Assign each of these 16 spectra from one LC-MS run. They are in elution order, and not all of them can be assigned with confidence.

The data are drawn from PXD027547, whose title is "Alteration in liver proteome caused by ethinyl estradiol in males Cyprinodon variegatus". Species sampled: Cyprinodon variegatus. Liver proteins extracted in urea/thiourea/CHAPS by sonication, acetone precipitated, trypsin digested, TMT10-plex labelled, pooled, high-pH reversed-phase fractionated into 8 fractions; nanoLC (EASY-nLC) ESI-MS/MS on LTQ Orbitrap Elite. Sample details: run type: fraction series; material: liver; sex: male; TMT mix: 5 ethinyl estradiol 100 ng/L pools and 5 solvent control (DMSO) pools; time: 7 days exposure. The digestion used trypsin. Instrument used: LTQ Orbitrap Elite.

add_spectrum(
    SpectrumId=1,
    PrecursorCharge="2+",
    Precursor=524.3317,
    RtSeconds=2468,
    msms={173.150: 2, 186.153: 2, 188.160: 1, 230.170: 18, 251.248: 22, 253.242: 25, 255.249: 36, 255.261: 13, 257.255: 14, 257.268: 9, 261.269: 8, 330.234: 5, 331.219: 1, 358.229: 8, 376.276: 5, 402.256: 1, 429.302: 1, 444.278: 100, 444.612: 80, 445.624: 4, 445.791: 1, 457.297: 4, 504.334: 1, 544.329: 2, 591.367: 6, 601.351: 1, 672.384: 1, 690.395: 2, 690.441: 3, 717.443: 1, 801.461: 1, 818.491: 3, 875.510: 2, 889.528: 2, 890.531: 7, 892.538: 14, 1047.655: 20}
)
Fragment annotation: 376.276 is y1 +K[+229.1629] | 717.443 is y6 | 331.219 is b1 +[+229.1629]-T | 402.256 is b2 +A | 601.351 is b5 +AGA | 672.384 is b6 +A | 429.302 is y2-H2O | 1047.655 is prec | 230.170 is cleaved tag
Assignment: [+229.1629]-TAAGAAK[+229.1629] (0.85); or [+229.1629]-TAAAGAK[+229.1629] (0.05)
Two adjacent residues could be the other way round.
Cleavages seen: 4 of 6
Source protein: NADH dehydrogenase [ubiquinone] 1 alpha subcomplex subunit 6 (A0A3Q2FH80)
Position in protein: 9-15

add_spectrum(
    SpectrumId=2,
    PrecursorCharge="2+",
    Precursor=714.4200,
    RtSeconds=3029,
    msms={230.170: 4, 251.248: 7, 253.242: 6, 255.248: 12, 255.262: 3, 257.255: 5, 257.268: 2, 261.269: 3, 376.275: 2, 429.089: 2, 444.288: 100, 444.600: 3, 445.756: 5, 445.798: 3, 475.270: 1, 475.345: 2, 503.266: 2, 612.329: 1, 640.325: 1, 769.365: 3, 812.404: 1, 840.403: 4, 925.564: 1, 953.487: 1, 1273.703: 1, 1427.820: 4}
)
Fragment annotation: 376.275 is y1 +K[+229.1629] | 475.345 is y2 +V | 925.564 is y6 | 503.266 is b3 +[+229.1629]-SGE | 640.325 is b4 +H | 769.365 is b5 +E | 840.403 is b6 +A | 953.487 is b7 +I | 475.270 is a3 | 612.329 is a4 | 812.404 is a6 | 1427.820 is prec | 230.170 is cleaved tag
Assignment: [+229.1629]-SGEHEAIVK[+229.1629] (0.90)
Cleavages seen: 6 of 8
Source protein: Histamine N-methyltransferase (A0A3Q2DCM0)
Position in protein: 25-33

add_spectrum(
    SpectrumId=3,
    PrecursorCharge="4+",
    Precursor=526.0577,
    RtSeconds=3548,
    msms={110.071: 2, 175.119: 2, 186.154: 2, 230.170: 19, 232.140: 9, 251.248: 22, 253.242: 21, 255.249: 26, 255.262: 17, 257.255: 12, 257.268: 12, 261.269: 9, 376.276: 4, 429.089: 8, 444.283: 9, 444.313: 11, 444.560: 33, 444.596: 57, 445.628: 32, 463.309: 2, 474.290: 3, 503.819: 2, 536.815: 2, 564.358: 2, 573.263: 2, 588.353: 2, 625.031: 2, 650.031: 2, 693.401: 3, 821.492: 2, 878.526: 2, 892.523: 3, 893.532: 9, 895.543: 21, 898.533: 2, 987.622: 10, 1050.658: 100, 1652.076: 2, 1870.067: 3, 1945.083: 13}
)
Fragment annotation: 175.119 is y1 +R | 232.140 is y2 +G | 573.263 is y5 +PED | 536.815 is b5²⁺ | 1870.067 is b10 | 230.170 is cleaved tag
Assignment: [+229.1629]-MK[+229.1629]QEPVK[+229.1629]PEDGR (0.90)
Cleavages seen: 4 of 11
Source protein: Ras homolog gene family, member Ab (A0A3Q2DXK1)
Position in protein: 134-145

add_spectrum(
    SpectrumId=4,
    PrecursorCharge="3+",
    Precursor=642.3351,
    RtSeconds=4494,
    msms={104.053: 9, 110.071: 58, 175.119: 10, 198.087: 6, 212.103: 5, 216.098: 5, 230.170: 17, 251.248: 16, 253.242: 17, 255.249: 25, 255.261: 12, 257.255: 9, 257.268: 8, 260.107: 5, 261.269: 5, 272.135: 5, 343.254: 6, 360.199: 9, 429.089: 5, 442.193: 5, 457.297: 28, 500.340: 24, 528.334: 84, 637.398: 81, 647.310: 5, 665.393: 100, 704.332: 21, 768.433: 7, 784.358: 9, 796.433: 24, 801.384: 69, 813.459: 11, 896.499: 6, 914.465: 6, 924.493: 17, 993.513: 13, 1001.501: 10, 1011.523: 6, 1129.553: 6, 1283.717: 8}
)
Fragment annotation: 175.119 is y1 +R | 360.199 is y3 +AN | 647.310 is y6 +GTE | 704.332 is y7 +G | 801.384 is y8 +P | 914.465 is y9 +L | 1001.501 is y10 +S | 1129.553 is y11 +Q | 343.254 is b1 +[+229.1629]-L | 457.297 is b2 +N | 528.334 is b3 +A | 665.393 is b4 +H | 796.433 is b5 +M | 924.493 is b6 +Q | 1011.523 is b7 +S | 272.135 is y2-NH3 | 784.358 is y8-NH3 | 993.513 is b7-H2O | 500.340 is a3 | 637.398 is a4 | 768.433 is a5 | 896.499 is a6 | 198.087 is internal QS-H2O | 212.103 is internal PGG | 216.098 is internal QS | 260.107 is internal MQ | 442.193 is internal PGGTE | 104.053 is immonium M | 110.071 is immonium H | 230.170 is cleaved tag
Assignment: [+229.1629]-LNAHMQSLPGGTEANR (0.99)
Cleavages seen: 12 of 15
Source protein: Glucose-6-phosphate 1-dehydrogenase (A0A3Q2D628)
Position in protein: 119-134

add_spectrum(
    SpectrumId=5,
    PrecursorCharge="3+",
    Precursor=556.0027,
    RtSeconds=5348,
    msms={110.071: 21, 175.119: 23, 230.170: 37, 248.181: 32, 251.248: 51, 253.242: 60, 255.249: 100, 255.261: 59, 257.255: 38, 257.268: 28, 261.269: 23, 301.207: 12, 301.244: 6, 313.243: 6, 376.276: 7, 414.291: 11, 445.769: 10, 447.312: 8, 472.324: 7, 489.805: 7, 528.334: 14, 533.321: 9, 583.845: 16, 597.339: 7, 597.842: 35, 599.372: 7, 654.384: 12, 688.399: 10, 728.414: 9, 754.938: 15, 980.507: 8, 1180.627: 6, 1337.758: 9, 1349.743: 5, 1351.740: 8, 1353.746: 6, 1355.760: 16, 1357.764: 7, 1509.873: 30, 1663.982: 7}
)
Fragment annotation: 175.119 is y1 +R | 472.324 is y4 +LAI | 688.399 is y6 +SE | 980.507 is y8 +YE | 1337.758 is y9 +K[+229.1629] | 489.805 is b4²⁺ | 533.321 is b5²⁺ +S | 597.842 is b6²⁺ +E | 654.384 is b7²⁺ +L | 301.244 is a1 | 230.170 is cleaved tag
Assignment: [+229.1629]-VK[+229.1629]YESELAIR (0.99)
Cleavages seen: 7 of 9
Source protein: Keratin 18a, tandem duplicate 1 (A0A3Q2DAG1)
Position in protein: 172-181

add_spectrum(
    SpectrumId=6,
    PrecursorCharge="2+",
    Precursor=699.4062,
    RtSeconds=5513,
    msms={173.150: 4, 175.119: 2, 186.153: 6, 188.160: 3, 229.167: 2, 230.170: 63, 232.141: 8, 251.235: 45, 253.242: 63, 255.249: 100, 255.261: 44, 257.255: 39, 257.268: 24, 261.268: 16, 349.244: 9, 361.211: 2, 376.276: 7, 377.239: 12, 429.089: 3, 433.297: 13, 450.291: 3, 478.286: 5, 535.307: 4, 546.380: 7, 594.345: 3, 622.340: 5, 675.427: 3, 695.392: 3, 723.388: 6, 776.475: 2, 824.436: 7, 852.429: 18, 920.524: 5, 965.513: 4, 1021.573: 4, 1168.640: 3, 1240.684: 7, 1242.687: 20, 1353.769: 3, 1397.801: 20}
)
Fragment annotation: 376.276 is y1 +K[+229.1629] | 433.297 is y2 +G | 546.380 is y3 +L | 776.475 is y5 +ET | 622.340 is b3 +[+229.1629]-QYT | 852.429 is b5 +ET | 965.513 is b6 +L | 594.345 is a3 | 824.436 is a5 | 1397.801 is prec | 230.170 is cleaved tag
Assignment: [+229.1629]-QYTETLGK[+229.1629] (0.75); or [+229.1629]-QYTTELGK[+229.1629] (0.15)
Two adjacent residues could be the other way round.

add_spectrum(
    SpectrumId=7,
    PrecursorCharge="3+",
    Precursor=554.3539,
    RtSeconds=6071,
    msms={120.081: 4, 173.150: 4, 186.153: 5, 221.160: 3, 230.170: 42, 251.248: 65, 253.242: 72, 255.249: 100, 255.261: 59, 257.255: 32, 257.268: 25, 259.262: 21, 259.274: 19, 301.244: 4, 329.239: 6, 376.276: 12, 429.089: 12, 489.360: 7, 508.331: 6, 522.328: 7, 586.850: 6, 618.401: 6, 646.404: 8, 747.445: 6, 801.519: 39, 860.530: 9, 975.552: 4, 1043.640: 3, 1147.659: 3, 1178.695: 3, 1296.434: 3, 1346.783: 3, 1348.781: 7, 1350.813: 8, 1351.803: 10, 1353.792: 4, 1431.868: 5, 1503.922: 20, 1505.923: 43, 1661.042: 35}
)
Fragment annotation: 376.276 is y1 +K[+229.1629] | 489.360 is y2 +L | 618.401 is y3 +E | 747.445 is y4 +E | 860.530 is y5 +L | 975.552 is y6 +D | 329.239 is b1 +[+229.1629]-V | 801.519 is b3 +K[+229.1629]D | 1043.640 is b5 +LE | 522.328 is b5²⁺ | 586.850 is b6²⁺ +E | 301.244 is a1 | 1661.042 is prec | 230.170 is cleaved tag
Assignment: [+229.1629]-VK[+229.1629]DLEELK[+229.1629] (0.90)
Cleavages seen: 7 of 7
Source protein: FinTRIM family, member 82 (A0A3Q2D7F3)
Position in protein: 214-221

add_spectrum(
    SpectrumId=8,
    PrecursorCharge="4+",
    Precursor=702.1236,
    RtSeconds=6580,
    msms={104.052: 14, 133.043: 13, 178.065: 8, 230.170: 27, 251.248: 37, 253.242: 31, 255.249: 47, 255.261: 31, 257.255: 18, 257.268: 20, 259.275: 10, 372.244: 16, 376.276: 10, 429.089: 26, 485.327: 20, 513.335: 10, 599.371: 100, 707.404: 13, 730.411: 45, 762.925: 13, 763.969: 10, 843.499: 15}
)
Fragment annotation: 376.276 is y1 +K[+229.1629] | 513.335 is y2 +H | 707.404 is y8²⁺ | 372.244 is b2 +[+229.1629]-AA | 485.327 is b3 +L | 599.371 is b4 +N | 730.411 is b5 +M | 843.499 is b6 +L | 762.925 is y9-NH3²⁺ | 104.052 is immonium M | 133.043 is immonium C(cam) | 230.170 is cleaved tag
Assignment: [+229.1629]-AALNMLTC[+57.0215]C[+57.0215]QAEDLK[+229.1629]DHK[+229.1629] (0.90)
Cleavages seen: 8 of 17
Source protein: C-factor-like (A0A3Q2CLN1)
Position in protein: 38-55

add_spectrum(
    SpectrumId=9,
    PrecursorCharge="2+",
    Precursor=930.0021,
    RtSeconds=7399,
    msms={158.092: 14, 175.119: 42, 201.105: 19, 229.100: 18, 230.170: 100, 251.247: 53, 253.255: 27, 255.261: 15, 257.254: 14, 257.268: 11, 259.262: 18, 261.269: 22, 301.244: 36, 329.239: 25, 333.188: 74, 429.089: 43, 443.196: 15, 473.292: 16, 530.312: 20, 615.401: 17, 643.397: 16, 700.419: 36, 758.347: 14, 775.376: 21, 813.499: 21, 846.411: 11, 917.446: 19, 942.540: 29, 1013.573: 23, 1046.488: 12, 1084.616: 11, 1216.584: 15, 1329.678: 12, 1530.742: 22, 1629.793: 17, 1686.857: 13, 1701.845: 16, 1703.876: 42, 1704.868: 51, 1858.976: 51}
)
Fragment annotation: 175.119 is y1 +R | 333.188 is y3 +SA | 775.376 is y7 | 846.411 is y8 +A | 917.446 is y9 +A | 1046.488 is y10 +E | 1216.584 is y12 +GL | 1329.678 is y13 +L | 1530.742 is y16 +GSG | 329.239 is b1 +[+229.1629]-V | 473.292 is b3 +GS | 530.312 is b4 +G | 643.397 is b5 +L | 700.419 is b6 +G | 813.499 is b7 +L | 942.540 is b8 +E | 1013.573 is b9 +A | 1084.616 is b10 +A | 158.092 is y1-NH3 | 758.347 is y7-NH3 | 301.244 is a1 | 615.401 is a5 | 1858.976 is prec | 201.105 is internal PM-CO | 229.100 is internal PM | 443.196 is internal PMVD | 230.170 is cleaved tag
Assignment: [+229.1629]-VGSGLGLEAAPMVDSAR (0.99)
Cleavages seen: 11 of 16
Source protein: Apolipoprotein A-II (A0A3Q2DAA4)
Position in protein: 123-139

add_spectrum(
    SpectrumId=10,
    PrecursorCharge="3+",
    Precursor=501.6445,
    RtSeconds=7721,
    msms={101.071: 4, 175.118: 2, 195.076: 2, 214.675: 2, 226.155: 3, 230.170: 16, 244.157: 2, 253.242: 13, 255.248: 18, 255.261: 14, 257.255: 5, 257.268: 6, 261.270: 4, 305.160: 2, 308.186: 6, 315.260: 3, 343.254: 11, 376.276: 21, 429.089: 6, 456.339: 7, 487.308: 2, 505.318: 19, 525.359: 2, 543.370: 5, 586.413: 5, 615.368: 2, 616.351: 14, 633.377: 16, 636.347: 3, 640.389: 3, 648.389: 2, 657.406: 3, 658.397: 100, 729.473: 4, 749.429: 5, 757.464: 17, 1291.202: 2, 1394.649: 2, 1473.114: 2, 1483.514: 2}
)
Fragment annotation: 376.276 is y1 +K[+229.1629] | 505.318 is y2 +E | 633.377 is y3 +Q | 343.254 is b1 +[+229.1629]-L | 456.339 is b2 +I | 543.370 is b3 +S | 658.397 is b4 +D | 757.464 is b5 +V | 487.308 is y2-H2O | 244.157 is y2-H2O²⁺ | 615.368 is y3-H2O | 616.351 is y3-NH3 | 308.186 is y3-H2O²⁺ | 525.359 is b3-H2O | 640.389 is b4-H2O | 315.260 is a1 | 729.473 is a5 | 101.071 is immonium Q | 230.170 is cleaved tag
Assignment: [+229.1629]-LISDVIQEK[+229.1629] (0.99)
Cleavages seen: 8 of 8
Source protein: Glycerol-3-phosphate dehydrogenase [NAD(+)] (A0A3Q2EBD1)
Position in protein: 132-140

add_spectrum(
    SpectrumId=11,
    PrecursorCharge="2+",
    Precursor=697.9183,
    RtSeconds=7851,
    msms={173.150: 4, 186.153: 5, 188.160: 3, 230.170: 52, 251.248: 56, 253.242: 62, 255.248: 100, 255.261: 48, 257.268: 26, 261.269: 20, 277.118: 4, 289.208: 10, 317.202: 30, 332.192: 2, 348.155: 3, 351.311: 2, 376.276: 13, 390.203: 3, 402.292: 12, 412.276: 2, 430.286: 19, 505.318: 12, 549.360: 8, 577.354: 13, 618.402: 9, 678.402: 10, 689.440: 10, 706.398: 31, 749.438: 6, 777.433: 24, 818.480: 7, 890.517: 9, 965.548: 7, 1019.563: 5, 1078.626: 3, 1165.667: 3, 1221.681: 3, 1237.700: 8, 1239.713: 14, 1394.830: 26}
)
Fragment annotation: 376.276 is y1 +K[+229.1629] | 505.318 is y2 +E | 618.402 is y3 +I | 689.440 is y4 +A | 818.480 is y5 +E | 965.548 is y6 +F | 1078.626 is y7 +L | 317.202 is b1 +[+229.1629]-S | 430.286 is b2 +L | 577.354 is b3 +F | 706.398 is b4 +E | 777.433 is b5 +A | 890.517 is b6 +I | 1019.563 is b7 +E | 412.276 is b2-H2O | 289.208 is a1 | 402.292 is a2 | 549.360 is a3 | 678.402 is a4 | 749.438 is a5 | 1394.830 is prec | 348.155 is internal FEA | 390.203 is internal LFE | 230.170 is cleaved tag
Assignment: [+229.1629]-SLFEAIEK[+229.1629] (0.99)
Cleavages seen: 7 of 7

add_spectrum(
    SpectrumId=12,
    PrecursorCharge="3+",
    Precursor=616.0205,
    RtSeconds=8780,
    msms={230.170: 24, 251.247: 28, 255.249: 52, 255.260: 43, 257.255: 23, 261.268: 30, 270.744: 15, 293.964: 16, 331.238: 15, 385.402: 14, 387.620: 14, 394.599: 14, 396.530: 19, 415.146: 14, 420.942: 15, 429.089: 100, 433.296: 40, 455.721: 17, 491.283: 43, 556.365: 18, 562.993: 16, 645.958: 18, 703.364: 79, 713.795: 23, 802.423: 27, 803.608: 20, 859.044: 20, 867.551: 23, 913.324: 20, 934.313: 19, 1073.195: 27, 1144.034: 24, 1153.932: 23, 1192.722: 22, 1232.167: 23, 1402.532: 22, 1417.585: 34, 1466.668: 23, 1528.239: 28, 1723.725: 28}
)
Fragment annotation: 433.296 is y2 +GK[+229.1629] | 491.283 is b2 +[+229.1629]-FN | 703.364 is b4 +PD | 802.423 is b5 +V | 230.170 is cleaved tag
Assignment: [+229.1629]-FNPDVLQQELGK[+229.1629] (0.90)
Cleavages seen: 4 of 11
Source protein: NAD(P)(+)--arginine ADP-ribosyltransferase (A0A3Q2CBI3)
Position in protein: 51-62

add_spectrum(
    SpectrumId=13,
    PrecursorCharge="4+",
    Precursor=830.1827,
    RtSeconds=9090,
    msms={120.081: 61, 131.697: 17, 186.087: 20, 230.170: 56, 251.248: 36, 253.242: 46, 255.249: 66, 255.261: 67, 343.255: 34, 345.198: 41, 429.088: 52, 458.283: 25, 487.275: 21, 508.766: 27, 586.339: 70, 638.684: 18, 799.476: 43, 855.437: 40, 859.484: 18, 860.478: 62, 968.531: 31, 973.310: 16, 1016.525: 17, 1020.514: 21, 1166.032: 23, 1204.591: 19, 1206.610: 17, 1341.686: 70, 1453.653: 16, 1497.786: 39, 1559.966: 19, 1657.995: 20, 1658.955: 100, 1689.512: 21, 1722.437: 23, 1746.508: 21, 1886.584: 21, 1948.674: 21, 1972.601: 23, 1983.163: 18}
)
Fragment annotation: 1016.525 is y10 | 508.766 is y10²⁺ | 1341.686 is y13 +PID | 1497.786 is y15 +GV | 343.255 is b1 +[+229.1629]-L | 860.478 is b5 | 1204.591 is b9 | 120.081 is immonium F | 230.170 is cleaved tag
Assignment: [+229.1629]-LPYQETADGLDAAFVGVPIDTGTSNRPGAR (0.60)

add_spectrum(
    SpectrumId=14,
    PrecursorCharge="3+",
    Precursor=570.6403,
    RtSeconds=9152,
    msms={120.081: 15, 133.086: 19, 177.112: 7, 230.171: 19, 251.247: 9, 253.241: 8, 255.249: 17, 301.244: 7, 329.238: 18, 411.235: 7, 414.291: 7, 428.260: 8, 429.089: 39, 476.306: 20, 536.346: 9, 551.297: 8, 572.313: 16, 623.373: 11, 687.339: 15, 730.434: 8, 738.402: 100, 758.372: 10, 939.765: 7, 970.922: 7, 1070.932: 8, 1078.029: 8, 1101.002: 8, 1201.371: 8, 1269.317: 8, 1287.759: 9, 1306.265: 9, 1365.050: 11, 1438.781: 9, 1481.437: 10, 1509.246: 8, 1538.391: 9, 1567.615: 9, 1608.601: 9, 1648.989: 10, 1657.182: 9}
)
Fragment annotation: 428.260 is y4 | 572.313 is y6 +GS | 687.339 is y7 +D | 758.372 is y8 +A | 329.238 is b1 +[+229.1629]-V | 476.306 is b2 +F | 623.373 is b3 +F | 738.402 is b4 +D | 411.235 is y4-NH3 | 301.244 is a1 | 120.081 is immonium F | 230.171 is cleaved tag
Assignment: [+229.1629]-VFFDITADGSPVGR (0.99)
Cleavages seen: 8 of 13
Source protein: Peptidyl-prolyl cis-trans isomerase (A0A3Q2CMC8)
Position in protein: 6-19

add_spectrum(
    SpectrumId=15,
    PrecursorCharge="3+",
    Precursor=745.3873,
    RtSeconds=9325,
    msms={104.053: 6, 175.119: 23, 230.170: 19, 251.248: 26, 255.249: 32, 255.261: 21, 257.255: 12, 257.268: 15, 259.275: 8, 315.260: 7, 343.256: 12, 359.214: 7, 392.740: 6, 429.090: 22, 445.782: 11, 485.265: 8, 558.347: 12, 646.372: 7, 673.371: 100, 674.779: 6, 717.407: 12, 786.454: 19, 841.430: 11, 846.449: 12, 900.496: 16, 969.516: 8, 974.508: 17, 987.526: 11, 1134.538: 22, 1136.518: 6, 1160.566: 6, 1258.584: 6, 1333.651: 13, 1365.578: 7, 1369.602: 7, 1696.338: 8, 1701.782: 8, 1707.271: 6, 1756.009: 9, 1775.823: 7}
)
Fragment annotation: 175.119 is y1 +R | 646.372 is y6 | 717.407 is y7 +A | 846.449 is y8 +E | 974.508 is y9 +Q | 1134.538 is y10 +C[+57.0215] | 343.256 is b1 +[+229.1629]-I | 558.347 is b4 +SGA | 673.371 is b5 +D | 786.454 is b6 +I | 900.496 is b7 +N | 987.526 is b8 +S | 969.516 is b8-H2O | 315.260 is a1 | 104.053 is immonium M | 230.170 is cleaved tag
Assignment: [+229.1629]-ISGADINSIC[+57.0215]QEAGMLAVR (0.99)
Cleavages seen: 12 of 18
Source protein: 26S proteasome regulatory subunit 6B (A0A3Q2FPU7)
Position in protein: 301-319

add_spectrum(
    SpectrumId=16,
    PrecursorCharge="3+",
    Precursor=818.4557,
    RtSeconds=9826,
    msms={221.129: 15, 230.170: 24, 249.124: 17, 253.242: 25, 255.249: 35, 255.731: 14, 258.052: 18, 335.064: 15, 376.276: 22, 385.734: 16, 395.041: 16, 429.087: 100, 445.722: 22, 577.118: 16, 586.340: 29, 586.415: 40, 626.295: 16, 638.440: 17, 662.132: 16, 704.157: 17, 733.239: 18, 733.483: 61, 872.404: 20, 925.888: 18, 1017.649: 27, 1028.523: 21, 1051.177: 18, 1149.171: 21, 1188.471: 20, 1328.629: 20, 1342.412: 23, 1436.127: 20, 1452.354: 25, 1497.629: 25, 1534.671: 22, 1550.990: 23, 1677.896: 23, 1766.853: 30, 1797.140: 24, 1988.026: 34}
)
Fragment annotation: 376.276 is y1 +K[+229.1629] | 586.415 is y3 +PL | 586.340 is b3 +[+229.1629]-IQD | 230.170 is cleaved tag
Assignment: [+229.1629]-IQDALQGNEIGPTWDPLK[+229.1629] (0.60)